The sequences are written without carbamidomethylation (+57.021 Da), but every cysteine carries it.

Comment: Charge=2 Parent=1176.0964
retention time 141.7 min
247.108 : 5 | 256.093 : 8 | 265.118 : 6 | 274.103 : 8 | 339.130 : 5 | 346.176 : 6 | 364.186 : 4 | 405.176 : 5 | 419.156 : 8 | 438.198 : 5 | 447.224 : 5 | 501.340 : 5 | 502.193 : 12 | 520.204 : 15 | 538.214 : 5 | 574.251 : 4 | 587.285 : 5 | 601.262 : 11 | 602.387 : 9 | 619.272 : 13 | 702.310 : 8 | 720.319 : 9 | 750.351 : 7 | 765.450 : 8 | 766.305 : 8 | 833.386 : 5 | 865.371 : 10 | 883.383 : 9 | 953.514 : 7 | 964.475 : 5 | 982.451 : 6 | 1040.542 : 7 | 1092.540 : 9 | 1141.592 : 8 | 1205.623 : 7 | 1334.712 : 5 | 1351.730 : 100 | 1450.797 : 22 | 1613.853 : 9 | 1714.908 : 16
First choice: DGTYTVTYVPLTSGMYTLQLK (high, 99%)
PTMs: none
Chemical formula: C107H167N23O34S
Intensity explained: 74%
Cleavages seen: 12 of 20
Observed mass: 2350.178 Da
Peak annotations:
m/z 247.108: int(TY-H2O)
m/z 256.093: b3-H2O+
m/z 265.118: int(TY)
m/z 274.103: b3+
m/z 346.176: int(YTV-H2O)
m/z 364.186: int(YTV)
m/z 419.156: b4-H2O+
m/z 501.340: y4+
m/z 520.204: b5-H2O+
m/z 538.214: b5+
m/z 587.285: int(PLTSGM)
m/z 602.387: y5+
m/z 619.272: b6-H2O+
m/z 720.319: b7-H2O+
m/z 765.450: y6+
m/z 883.383: b8-H2O+
m/z 953.514: y8+
m/z 982.451: b9-H2O+
m/z 1040.542: y9+
m/z 1141.592: y10+
m/z 1334.712: y12-NH3+
m/z 1351.730: y12+
m/z 1450.797: y13+
m/z 1613.853: y14+
m/z 1714.908: y15+

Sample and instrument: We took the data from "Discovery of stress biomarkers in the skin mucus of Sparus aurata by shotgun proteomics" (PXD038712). organism=Sparus aurata. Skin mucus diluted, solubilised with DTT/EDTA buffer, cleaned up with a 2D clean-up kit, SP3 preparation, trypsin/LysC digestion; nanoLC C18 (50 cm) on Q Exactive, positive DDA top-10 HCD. Sample conditions: material: skin mucus; treatment: hypoxia. Peptides were generated by digestion with trypsin. Acquisition instrument: Q Exactive.